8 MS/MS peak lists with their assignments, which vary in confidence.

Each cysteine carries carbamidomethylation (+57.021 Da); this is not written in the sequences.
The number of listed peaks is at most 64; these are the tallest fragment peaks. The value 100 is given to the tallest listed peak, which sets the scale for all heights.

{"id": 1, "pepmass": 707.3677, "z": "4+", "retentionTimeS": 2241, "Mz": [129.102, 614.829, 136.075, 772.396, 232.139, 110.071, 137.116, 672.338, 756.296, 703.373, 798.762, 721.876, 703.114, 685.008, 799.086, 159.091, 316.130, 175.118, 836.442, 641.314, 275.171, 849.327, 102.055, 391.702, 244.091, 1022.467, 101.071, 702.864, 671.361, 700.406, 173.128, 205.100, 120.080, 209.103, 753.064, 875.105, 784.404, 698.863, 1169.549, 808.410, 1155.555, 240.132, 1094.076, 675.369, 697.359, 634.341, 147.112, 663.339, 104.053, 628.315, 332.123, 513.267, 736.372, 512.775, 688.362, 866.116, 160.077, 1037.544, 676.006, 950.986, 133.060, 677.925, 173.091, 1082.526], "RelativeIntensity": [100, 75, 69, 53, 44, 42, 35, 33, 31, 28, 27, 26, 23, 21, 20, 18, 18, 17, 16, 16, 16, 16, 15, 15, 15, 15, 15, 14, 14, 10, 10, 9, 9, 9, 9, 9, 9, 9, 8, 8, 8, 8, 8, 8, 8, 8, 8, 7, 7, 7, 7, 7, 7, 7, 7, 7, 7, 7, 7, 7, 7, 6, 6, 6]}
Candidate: MTTVHAITATQKTVDGPSGKLWRDGR
Estimated probability: 0.90
Protein: Glyceraldehyde-3-phosphate dehydrogenase (GAPDH, P04406)
Location: 175-200
Measured neutral mass: 2825.442 Da
Annotated peaks:
y11++: 614.829
y14++: 772.396
y2: 232.139
imm. H: 110.071
y12++: 672.338
y22+++: 798.762
y13++: 721.876
p-NH3++++: 703.114
imm. W: 159.091
b3-H2O: 316.130
y1: 175.118
y15++: 836.442
b6: 641.314
imm. Q: 101.071
p-H2O++++: 702.864
a2: 205.100
HA internal: 209.103
y21+++: 753.064
y17+++: 634.341
y12-H2O++: 663.339
imm. M: 104.053
b7-H2O: 736.372
y17++: 950.986
TA internal: 173.091

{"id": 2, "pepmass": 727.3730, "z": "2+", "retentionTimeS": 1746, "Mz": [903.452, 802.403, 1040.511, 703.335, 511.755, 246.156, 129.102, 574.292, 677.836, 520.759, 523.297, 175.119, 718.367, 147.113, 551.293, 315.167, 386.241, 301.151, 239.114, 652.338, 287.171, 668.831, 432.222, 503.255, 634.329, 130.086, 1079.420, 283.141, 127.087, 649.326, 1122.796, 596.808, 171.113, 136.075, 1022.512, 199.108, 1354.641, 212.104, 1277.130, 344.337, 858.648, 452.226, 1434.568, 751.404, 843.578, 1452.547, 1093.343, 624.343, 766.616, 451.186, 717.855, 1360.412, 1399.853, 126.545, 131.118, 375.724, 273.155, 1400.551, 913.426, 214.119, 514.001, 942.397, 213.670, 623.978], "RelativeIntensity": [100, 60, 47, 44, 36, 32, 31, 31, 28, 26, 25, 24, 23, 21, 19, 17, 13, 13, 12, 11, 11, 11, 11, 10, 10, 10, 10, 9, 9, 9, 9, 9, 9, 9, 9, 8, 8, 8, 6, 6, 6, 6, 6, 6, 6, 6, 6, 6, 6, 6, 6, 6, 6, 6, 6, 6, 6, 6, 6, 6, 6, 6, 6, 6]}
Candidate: VGSGLHTVEAAGEAR
Estimated probability: 0.99
Protein: EMILIN-1 (EMILIN1, Q9Y6C2)
Location: 514-528
Measured neutral mass: 1452.731 Da
Annotated peaks:
y9: 903.452
y8: 802.403
y10: 1040.511
y7: 703.335
y10-H2O++: 511.755
y2: 246.156
a2: 129.102
y6: 574.292
y14++: 677.836
y10++: 520.759
a6: 523.297
y1: 175.119
p-H2O++: 718.367
b6: 551.293
GSGL internal: 315.167
b4: 301.151
HT internal: 239.114
b7: 652.338
y14-H2O++: 668.831
y4: 432.222
y5: 503.255
b7-H2O: 634.329
b4-H2O: 283.141
y13++: 649.326
y12-H2O++: 596.808
GL internal: 171.113
b11: 1022.512
y9++: 452.226
b8: 751.404
a7: 624.343
a4: 273.155

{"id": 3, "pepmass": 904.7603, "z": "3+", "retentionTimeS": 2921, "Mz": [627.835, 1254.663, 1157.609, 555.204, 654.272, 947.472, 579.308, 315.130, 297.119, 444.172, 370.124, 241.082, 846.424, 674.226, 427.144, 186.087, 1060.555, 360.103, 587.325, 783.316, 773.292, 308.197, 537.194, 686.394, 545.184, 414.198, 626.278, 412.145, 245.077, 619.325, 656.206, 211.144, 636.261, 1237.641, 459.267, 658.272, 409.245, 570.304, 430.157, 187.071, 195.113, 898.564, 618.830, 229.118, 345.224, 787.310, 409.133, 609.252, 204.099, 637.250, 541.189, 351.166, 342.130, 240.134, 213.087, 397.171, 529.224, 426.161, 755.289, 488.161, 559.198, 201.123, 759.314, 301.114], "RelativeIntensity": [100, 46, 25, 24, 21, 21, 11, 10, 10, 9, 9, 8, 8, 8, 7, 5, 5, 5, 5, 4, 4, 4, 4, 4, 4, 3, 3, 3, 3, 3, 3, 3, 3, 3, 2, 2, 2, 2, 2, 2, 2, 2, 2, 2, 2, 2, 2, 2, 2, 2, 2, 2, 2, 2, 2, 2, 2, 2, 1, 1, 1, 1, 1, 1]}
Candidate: QEEGQVEGQDEDIPPITCVQNGLR as its M+1 isotope
Estimated probability: 0.90
Protein: Collagen alpha-1(I) chain (COL1A1, P02452)
Location: 23-46
Measured neutral mass: 2711.259 Da (M+1 peak)
Annotated peaks:
y11++: 627.835
y11: 1254.663
y10: 1157.609
b5-NH3: 555.204
b6-NH3: 654.272
y8: 947.472
y10++: 579.308
EGQ internal: 315.130
EGQ-H2O internal: 297.119
b4: 444.172
b3-NH3: 370.124
b2-NH3: 241.082
y7: 846.424
b4-NH3: 427.144
GQ internal: 186.087
y9: 1060.555
DED internal: 360.103
y5: 587.325
b7-NH3: 783.316
IPP internal: 308.197
y6: 686.394
EGQV internal: 414.198
DE internal: 245.077
y11-NH3++: 619.325
IP internal: 211.144
y11-NH3: 1237.641
y4: 459.267
PPIT internal: 409.245
y5-NH3: 570.304
EGQD internal: 430.157
EG internal: 187.071
PP internal: 195.113
y11-H2O++: 618.830
VE internal: 229.118
y3: 345.224
b4-H2O: 426.161
QDED internal: 488.161
VE-CO internal: 201.123
GQD internal: 301.114

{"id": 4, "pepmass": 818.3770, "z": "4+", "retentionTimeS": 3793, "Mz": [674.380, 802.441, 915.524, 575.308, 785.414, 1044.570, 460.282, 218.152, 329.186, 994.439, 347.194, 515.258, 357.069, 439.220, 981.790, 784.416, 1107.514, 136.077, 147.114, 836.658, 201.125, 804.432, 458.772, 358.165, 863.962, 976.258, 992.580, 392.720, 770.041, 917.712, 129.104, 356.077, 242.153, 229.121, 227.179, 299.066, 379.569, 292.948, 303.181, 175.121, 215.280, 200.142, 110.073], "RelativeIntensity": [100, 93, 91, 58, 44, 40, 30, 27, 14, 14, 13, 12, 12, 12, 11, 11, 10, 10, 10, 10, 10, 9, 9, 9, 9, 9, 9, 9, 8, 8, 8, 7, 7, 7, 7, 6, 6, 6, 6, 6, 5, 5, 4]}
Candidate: [Acetyl]-M[Oxidation]AGSIISSYNPQDRECNNMEIQVDIEAK
Estimated probability: 0.45
Other contenders: [Acetyl]-MAGSIISSYNPQDRECNNM[Oxidation]EIQVDIEAK (confidence 0.45)
Protein: E3 ubiquitin-protein ligase RNF19B (RNF19B, Q6ZMZ0)
Location: 569-596
Measured neutral mass: 3269.479 Da
Annotated peaks, assuming the first:
y6: 674.380
y7: 802.441
y8: 915.524
y5: 575.308
y7-NH3: 785.414
y9: 1044.570
y4: 460.282
y2: 218.152
y3-H2O: 329.186
y3: 347.194
imm. Y: 136.077
y1: 147.114
y2-NH3: 201.125
DIE internal: 358.165
y7-H2O++: 392.720
y1-H2O: 129.104
IQ internal: 242.153
DI internal: 229.121
II internal: 227.179
y2-H2O: 200.142

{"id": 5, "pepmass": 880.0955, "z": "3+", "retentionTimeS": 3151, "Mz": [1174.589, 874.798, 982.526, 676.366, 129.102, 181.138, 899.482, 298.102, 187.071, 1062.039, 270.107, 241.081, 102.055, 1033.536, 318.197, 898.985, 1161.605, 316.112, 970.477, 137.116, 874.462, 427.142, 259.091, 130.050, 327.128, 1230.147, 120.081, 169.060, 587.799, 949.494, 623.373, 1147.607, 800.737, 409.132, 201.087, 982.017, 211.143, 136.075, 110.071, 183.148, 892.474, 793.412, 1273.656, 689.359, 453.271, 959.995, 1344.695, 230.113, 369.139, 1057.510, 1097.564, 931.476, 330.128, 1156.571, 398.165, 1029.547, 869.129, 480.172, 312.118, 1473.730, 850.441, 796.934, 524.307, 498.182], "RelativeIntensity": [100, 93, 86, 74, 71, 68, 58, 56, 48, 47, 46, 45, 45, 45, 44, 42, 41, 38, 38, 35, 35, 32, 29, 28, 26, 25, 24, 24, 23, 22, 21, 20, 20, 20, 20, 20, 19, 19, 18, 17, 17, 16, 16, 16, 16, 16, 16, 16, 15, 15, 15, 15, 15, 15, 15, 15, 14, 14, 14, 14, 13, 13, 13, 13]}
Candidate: EGEEAGPGDPLLEAVPKTGDEKDVSV
Estimated probability: 0.90
Protein: Hsp90 co-chaperone Cdc37 (CDC37, Q16543)
Location: 353-378
Measured neutral mass: 2637.265 Da
Annotated peaks:
y11: 1174.589
y17++ isotope: 899.482
b3-H2O: 298.102
b2: 187.071
y21++: 1062.039
PGD internal: 270.107
a1: 102.055
y20++: 1033.536
y17++: 898.985
b3: 316.112
b4-H2O: 427.142
GPGD internal: 327.128
b2-H2O: 169.060
y11++: 587.799
PLLEAV internal: 623.373
y12: 1273.656
PLLE internal: 453.271
y13: 1344.695
y22++: 1097.564
EEA internal: 330.128
y11-H2O: 1156.571
EEA-H2O internal: 312.118
y14: 1473.730
PLLEA internal: 524.307
b5-H2O: 498.182

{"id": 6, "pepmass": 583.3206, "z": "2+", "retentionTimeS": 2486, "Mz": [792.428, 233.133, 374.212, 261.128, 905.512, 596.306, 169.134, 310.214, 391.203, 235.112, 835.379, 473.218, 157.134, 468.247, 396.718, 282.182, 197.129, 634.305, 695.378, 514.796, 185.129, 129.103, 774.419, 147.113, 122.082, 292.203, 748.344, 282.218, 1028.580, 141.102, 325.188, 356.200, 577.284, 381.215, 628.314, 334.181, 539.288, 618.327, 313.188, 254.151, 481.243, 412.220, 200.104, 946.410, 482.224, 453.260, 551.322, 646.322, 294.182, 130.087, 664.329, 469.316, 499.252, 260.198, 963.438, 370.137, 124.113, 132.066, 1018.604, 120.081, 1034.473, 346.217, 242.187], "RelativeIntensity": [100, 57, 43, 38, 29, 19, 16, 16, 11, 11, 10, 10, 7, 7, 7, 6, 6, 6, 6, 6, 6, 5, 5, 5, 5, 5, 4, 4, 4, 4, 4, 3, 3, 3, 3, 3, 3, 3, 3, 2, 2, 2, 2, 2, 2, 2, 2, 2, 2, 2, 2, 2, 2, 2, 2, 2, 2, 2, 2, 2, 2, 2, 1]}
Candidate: M[Oxidation]ILPVGASSFK
Estimated probability: 0.99
Protein: Beta-enolase (ENO3, P13929)
Location: 169-179
Measured neutral mass: 1164.627 Da
Annotated peaks:
y8: 792.428
a2: 233.133
b3: 374.212
b2: 261.128
y9: 905.512
y6: 596.306
b3-CH4SO: 310.214
y4: 468.247
y8++: 396.718
b2-CH4SO: 197.129
y7: 695.378
y1-H2O: 129.103
y8-H2O: 774.419
y1: 147.113
PVGA internal: 325.188
b3-H2O: 356.200
y3: 381.215
y5: 539.288
PVG internal: 254.151
PVGAS internal: 412.220
y9++: 453.260
p-CH4SO++: 551.322
y2: 294.182
y1-NH3: 130.087
PVGASS internal: 499.252
y10: 1018.604
imm. F: 120.081
a3: 346.217

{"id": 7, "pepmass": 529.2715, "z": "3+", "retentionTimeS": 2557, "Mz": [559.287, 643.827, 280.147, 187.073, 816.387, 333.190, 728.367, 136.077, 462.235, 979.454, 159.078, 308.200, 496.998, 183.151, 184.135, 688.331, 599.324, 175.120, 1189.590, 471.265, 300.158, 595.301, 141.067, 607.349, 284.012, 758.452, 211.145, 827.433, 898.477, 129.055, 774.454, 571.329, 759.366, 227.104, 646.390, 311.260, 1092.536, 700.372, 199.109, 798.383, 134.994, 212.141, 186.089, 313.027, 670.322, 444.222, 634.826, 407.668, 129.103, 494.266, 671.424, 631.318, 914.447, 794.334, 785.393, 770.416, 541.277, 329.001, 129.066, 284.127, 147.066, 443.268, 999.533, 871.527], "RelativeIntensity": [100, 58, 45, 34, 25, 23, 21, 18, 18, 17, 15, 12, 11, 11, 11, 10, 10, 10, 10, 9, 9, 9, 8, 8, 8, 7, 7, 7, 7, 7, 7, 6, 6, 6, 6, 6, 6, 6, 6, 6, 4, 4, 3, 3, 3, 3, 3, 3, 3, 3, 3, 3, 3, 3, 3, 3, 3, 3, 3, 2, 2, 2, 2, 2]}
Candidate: GELPPLYGAEPEASR
Estimated probability: 0.99
Protein: Centrosomal protein of 72 kDa (CEP72, Q9P209)
Location: 275-289
Measured neutral mass: 1584.793 Da
Annotated peaks:
y5: 559.287
y12++: 643.827
y5++: 280.147
b2: 187.073
y8: 816.387
y3: 333.190
imm. Y: 136.077
y4: 462.235
y9: 979.454
a2: 159.078
LPP internal: 308.200
LP-CO internal: 183.151
y6: 688.331
PPLYGA internal: 599.324
y1: 175.120
y11: 1189.590
PPLY internal: 471.265
b3: 300.158
y11++: 595.301
b6: 607.349
LP internal: 211.145
b8: 827.433
b9: 898.477
y7: 759.366
EP internal: 227.104
y10: 1092.536
y13++: 700.372
EP-CO internal: 199.109
y8-H2O: 798.383
y6-H2O: 670.322
y4-H2O: 444.222
y12-H2O++: 634.826
b5: 494.266
PLYGAE internal: 631.318
b7: 770.416
y5-H2O: 541.277
GA internal: 129.066

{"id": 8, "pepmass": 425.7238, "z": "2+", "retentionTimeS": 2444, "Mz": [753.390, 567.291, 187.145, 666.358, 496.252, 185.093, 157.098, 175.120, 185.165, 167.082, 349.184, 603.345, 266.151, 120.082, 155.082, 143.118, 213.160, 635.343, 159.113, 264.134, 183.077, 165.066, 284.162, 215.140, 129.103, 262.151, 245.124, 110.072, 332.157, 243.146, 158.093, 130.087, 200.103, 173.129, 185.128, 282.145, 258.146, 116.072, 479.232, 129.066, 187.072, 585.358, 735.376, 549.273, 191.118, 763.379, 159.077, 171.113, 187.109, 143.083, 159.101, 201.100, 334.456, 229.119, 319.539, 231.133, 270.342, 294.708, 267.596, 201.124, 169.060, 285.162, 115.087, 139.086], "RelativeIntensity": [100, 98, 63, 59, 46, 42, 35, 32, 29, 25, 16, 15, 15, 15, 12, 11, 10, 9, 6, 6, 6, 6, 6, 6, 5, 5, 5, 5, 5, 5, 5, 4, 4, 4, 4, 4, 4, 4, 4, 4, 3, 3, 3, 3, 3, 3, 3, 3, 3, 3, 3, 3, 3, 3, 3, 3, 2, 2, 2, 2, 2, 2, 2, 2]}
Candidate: PSVAFSSR
Estimated probability: 0.99
Measured neutral mass: 849.433 Da
Annotated peaks:
y7: 753.390
y5: 567.291
y6: 666.358
y4: 496.252
b2: 185.093
a2: 157.098
y1: 175.120
b2-H2O: 167.082
y3: 349.184
b3-H2O: 266.151
imm. F: 120.082
VA-CO internal: 143.118
SV-CO internal: 159.113
b3: 284.162
y2: 262.151
y2-NH3: 245.124
y3-NH3: 332.157
y1-NH3: 158.093
SVA internal: 258.146
y7-H2O: 735.376
VA internal: 171.113
SV internal: 187.109

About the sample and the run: Origin (species): Homo sapiens. Note that fragmentation was by HCD.